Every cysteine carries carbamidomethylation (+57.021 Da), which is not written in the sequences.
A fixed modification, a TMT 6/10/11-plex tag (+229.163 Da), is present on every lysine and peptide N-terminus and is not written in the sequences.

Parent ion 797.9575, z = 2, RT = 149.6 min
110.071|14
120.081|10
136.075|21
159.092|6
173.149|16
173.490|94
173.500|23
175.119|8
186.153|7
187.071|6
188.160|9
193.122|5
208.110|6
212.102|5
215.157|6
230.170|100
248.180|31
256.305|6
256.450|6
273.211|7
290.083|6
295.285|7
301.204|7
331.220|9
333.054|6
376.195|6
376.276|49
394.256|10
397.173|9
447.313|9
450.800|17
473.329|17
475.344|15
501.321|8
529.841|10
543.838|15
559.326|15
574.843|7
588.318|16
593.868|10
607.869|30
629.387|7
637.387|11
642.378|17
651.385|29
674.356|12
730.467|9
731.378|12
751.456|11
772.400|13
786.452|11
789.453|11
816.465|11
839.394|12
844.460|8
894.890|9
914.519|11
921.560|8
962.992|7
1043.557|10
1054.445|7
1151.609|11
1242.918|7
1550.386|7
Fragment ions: y1 +K 376.276 | y2 +V 475.344 | y4 +FE 751.456 | y6 +GI 921.560 | y8 +DD 1151.609 | b1 +T 331.220 | b3 +ID 559.326 | b4 +D 674.356 | b5 +G 731.378 | b6 +I 844.460 | a6 816.465 | imm. F 120.081 | tag ion 230.170
Likeliest peptide: TIDDGIFEVK 99%
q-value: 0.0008
Specificity: one end was not made by the enzyme

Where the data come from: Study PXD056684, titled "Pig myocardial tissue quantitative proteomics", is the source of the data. Species of origin: Sus scrofa domesticus. Sample conditions: strain: Large White; material: myocardial tissue. Enzymatic digestion was performed using trypsin. Fragmentation was carried out by HCD, with Orbitrap Fusion as the instrument.